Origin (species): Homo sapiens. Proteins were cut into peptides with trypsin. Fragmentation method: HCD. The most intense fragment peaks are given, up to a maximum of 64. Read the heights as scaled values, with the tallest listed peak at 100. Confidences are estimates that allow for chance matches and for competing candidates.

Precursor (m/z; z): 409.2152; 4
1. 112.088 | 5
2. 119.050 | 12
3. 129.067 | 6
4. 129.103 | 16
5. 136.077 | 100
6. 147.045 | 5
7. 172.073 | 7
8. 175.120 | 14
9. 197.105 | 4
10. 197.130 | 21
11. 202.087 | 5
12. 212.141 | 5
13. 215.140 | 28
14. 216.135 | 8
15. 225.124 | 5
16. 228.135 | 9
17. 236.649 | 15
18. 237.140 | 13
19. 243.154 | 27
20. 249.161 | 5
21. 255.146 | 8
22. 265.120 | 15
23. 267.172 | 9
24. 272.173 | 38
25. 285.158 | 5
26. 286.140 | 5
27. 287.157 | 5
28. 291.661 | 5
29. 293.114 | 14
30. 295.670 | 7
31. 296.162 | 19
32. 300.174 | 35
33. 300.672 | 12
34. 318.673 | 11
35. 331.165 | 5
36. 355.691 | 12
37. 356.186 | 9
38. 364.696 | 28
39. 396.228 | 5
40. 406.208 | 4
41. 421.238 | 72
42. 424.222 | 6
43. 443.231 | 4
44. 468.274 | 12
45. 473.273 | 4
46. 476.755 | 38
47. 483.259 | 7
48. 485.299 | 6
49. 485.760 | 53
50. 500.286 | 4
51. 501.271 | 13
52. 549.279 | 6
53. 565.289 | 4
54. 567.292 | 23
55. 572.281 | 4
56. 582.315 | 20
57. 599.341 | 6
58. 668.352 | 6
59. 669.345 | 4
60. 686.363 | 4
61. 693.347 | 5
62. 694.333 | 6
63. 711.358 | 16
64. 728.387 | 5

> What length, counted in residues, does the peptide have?
It has 14 residues.

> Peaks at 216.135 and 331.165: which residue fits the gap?
They sit 115.030 apart, and that matches asparagine (N) with deamidation (residue mass 115.027).

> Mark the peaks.
y1 +R (175.120), y2 +P (272.173), y4 +GR (485.299), y4++ (243.154), y5 +N (599.341), y5++ (300.174), y6 +E (728.387), y6++ (364.696), y7++ +I (421.238), y8++ +E (485.760), y9++ +Y (567.292), b2 +SK (216.135), b3 +N[Deamidated] (331.165), b5 +GL (501.271), y2-NH3 (255.146), y4-NH3 (468.274), y5-NH3 (582.315), y5-NH3++ (291.661), y6-NH3 (711.358), y6-H2O++ (355.691), y6-NH3++ (356.186), y8-H2O++ (476.755), b5-H2O (483.259), a5 (473.273), internal NG (172.073), internal YE-CO (265.120), internal N[Deamidated]GL (286.140), internal YE (293.114), imm(R-NH3) (112.088), imm(Y) (136.077)

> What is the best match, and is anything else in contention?
SKN[Deamidated]GLYEIENGRPR
Estimated confidence: confident, 99%